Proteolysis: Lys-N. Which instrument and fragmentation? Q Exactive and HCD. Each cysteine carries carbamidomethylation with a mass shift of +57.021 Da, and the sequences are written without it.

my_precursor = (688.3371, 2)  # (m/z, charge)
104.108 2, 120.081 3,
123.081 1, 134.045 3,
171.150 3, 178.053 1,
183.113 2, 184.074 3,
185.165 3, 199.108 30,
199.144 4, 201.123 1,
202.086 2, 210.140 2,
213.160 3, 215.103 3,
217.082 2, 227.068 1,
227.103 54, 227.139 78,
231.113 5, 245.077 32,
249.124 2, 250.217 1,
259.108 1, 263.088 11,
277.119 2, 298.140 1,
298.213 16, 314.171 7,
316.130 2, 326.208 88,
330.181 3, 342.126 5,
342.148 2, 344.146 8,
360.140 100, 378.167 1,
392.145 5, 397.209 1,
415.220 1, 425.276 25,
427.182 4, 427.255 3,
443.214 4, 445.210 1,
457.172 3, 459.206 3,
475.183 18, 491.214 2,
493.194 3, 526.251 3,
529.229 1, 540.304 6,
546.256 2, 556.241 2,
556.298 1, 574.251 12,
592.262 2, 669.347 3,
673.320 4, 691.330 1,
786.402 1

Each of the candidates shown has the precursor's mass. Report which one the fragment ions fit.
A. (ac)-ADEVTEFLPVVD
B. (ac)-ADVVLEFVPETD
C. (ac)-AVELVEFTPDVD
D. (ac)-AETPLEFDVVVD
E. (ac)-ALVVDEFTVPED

Best fit: E

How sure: very high, 99%
Matched peaks:
120.081 imm(F)
134.045 y1
183.113 internal-TV-H2O
185.165 internal-LV-CO
199.108 internal-PE-CO
199.144 a2
201.123 internal-TV
213.160 internal-LV
215.103 internal-VD
227.103 internal-PE
227.139 b2
231.113 internal-FT-H2O
245.077 y2-H2O
249.124 internal-FT
259.108 internal-EF-H2O
263.088 y2
277.119 internal-EF
298.213 a3
314.171 internal-VVD
326.208 b3
342.126 y3-H2O
344.146 internal-VDE
360.140 y3
378.167 internal-EFT
392.145 internal-DEF
425.276 b4
427.255 internal-LVVD
443.214 internal-VVDE
459.206 y4
491.214 internal-VDEF
493.194 internal-DEFT
540.304 b5
669.347 b6